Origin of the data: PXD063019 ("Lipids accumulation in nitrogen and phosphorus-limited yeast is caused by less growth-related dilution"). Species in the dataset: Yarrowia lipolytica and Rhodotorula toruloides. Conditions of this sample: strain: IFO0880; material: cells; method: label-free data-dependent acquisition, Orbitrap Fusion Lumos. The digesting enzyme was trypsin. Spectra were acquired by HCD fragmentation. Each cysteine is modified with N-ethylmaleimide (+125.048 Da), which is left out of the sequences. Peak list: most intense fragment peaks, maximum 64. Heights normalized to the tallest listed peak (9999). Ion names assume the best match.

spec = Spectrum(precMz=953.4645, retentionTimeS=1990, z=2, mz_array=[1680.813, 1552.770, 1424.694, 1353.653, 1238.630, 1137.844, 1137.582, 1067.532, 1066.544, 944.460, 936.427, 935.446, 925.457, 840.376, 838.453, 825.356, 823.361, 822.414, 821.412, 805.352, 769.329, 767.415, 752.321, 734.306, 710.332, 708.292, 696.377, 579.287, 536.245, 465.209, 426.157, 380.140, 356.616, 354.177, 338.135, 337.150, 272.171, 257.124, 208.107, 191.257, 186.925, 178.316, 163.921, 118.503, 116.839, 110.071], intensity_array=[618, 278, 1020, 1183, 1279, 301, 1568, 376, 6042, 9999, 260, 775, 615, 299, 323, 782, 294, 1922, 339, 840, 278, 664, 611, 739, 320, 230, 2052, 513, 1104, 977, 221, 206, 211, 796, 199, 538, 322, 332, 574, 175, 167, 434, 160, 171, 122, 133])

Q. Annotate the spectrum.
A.
precursor-H2O++: 944.46
y10: 1066.54
y6: 696.38
y11: 1137.58
y12: 1238.63
y13: 1353.65
b5-NH3: 536.25
y14: 1424.69
b4-NH3: 465.21
b3: 354.18
y7: 767.42
y16: 1680.81
b7-NH3: 752.32
b2-H2O: 208.11
b3-NH3: 337.15
internal QQ: 257.12
y8: 838.45
y2: 272.17
b8: 840.38
b8-NH3: 823.36

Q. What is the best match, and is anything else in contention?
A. QPQQADTAPMAAPQAQPR (confident)

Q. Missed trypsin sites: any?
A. None.